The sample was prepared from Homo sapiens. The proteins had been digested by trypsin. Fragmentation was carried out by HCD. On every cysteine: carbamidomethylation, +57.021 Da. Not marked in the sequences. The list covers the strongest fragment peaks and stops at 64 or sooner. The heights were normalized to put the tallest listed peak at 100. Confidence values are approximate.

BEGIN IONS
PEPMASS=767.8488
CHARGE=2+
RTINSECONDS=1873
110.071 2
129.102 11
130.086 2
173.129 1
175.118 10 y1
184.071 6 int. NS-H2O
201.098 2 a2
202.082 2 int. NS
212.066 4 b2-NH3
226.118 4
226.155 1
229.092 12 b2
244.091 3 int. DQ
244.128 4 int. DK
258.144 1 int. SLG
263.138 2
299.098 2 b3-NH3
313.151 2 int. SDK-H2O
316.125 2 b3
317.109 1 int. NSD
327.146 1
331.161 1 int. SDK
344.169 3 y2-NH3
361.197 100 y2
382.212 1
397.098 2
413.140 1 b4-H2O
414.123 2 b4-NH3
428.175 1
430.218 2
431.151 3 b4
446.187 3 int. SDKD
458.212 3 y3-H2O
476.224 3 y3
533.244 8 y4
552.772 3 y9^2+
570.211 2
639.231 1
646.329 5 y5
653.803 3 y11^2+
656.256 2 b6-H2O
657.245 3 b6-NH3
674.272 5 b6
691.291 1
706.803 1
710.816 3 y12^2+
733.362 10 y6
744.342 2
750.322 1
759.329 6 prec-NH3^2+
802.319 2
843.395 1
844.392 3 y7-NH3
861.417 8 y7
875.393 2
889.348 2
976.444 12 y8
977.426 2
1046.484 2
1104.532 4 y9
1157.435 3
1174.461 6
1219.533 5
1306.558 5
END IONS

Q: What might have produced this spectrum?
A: NNSDKDQSLGN[Deamidated]WR (99%)

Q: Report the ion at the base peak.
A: m/z 361.197 represents y2, namely the last 2 residues (WR), charge 1+.

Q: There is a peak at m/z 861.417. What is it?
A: The annotation at m/z 861.417 is y7, which stands for the last 7 residues (QSLGNWR), charge 1+.

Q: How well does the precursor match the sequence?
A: m/z (calc) = 767.8477; error = +1.5 ppm.

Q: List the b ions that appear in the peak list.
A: b2, b3, b4 and b6.